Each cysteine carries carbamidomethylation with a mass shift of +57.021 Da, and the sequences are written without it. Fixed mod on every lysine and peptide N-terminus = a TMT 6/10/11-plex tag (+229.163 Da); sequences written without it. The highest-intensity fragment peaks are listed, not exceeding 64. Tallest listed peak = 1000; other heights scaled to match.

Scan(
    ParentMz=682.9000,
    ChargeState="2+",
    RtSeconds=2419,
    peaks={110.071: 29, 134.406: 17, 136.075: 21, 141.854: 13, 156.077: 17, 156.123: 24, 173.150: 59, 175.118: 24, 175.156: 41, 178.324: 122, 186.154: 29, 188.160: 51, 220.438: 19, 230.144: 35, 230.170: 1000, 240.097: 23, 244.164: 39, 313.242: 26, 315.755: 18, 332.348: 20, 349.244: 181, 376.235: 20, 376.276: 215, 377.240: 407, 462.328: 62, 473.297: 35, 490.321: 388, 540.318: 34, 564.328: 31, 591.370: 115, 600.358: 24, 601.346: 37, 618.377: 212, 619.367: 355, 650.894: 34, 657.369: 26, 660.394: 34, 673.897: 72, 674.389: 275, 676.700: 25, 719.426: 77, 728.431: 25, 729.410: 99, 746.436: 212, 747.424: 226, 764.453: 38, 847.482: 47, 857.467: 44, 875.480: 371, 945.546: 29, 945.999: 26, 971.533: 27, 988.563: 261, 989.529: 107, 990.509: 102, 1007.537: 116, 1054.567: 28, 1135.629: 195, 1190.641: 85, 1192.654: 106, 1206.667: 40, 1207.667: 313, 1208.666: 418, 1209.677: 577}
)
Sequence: FLEQQNK
Match confidence: 0.99
PTMs: only the fixed ones; Molecular formula: C56[13C]8H103N13[15N]2O17; Precursor mass error: -0.8 ppm; Intensity explained: 61%; Backbone bonds with an ion: 6 of 6; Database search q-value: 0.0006; Order not shown by the fragments: none
Marked peaks: whole tag at 230.170, b1 at 377.240, b2 at 490.321, b5 at 875.480, b3 at 619.367, p-17^2 at 674.389, y6 at 988.563, b4 at 747.424, y1 at 376.276, y4 at 746.436, y3 at 618.377, a1 at 349.244, a3 at 591.370, b6 at 989.529, b4-18 at 729.410, a4 at 719.426, p-18^2 at 673.897, a2 at 462.328, a5 at 847.482, b5-18 at 857.467, y2-17 at 473.297

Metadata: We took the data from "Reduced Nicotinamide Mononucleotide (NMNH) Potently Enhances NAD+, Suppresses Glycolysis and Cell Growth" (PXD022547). Material from Homo sapiens was analysed. Sample details: material: cultured cells. enzyme=trypsin. Acquired on Orbitrap Fusion Lumos with HCD.